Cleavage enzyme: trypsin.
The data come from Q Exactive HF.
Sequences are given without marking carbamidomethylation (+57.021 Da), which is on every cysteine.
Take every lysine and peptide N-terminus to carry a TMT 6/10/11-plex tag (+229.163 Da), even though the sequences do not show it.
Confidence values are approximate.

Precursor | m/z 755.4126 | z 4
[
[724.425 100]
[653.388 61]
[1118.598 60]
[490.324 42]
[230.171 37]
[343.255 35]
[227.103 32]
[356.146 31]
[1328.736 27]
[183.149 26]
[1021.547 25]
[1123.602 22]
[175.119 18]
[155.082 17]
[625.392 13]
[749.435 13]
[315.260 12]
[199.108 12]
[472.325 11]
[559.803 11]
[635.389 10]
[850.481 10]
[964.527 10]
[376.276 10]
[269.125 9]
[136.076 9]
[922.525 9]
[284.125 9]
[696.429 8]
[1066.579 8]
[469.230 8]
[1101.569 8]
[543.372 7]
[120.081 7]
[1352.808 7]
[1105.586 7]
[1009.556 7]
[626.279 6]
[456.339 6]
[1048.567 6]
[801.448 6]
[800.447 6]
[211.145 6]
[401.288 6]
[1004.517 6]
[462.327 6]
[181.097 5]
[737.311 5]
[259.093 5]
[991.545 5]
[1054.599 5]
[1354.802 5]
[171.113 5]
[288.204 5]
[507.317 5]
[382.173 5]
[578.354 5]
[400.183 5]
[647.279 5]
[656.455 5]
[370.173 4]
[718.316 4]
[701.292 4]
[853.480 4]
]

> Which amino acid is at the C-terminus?
Arginine, R.

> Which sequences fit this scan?
LFYAPTSGGPEELVPIPGNTNYAILR
Probability correct: 99%

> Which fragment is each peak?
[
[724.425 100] b4+
[653.388 61] b3+
[1118.598 60] y10+
[490.324 42] b2+
[230.171 37] tag ion
[343.255 35] b1+
[227.103 32] int PE
[356.146 31] int PEE
[1328.736 27] y12+
[183.149 26] int PI-CO
[1021.547 25] y9+
[1123.602 22] b9+
[175.119 18] y1+
[155.082 17] int GP
[625.392 13] a3+
[749.435 13] y6+
[315.260 12] a1+
[199.108 12] int PT
[472.325 11] y4+
[559.803 11] y10++
[635.389 10] y5+
[850.481 10] y7+
[964.527 10] y8+
[376.276 10] unknown
[269.125 9] int PGN
[136.076 9] immonium Y
[922.525 9] b6+
[284.125 9] int GPE
[696.429 8] a4+
[1066.579 8] b8+
[469.230 8] int PEEL
[1101.569 8] y10-NH3+
[543.372 7] unknown
[120.081 7] immonium F
[1352.808 7] unknown
[1105.586 7] b9-H2O+
[1009.556 7] b7+
[626.279 6] unknown
[456.339 6] unknown
[1048.567 6] b8-H2O+
[801.448 6] unknown
[800.447 6] unknown
[211.145 6] int PI
[401.288 6] y3+
[1004.517 6] y9-NH3+
[462.327 6] a2+
[181.097 5] int PT-H2O
[737.311 5] unknown
[259.093 5] int EE
[991.545 5] b7-H2O+
[1054.599 5] unknown
[1354.802 5] unknown
[171.113 5] int PT-CO
[288.204 5] y2+
[507.317 5] unknown
[382.173 5] unknown
[578.354 5] unknown
[400.183 5] int PTSGG
[647.279 5] int PGNTNY
[656.455 5] unknown
[370.173 4] int PGNT
[718.316 4] unknown
[701.292 4] unknown
[853.480 4] unknown
]
Further peaks fit a co-eluting peptide: LISLFQAMK [z=2] - 376.28 y1+, 456.34 b2+, 507.32 y2+, 543.37 b3+, 578.35 y3+, 656.46 b4+, 853.48 y5+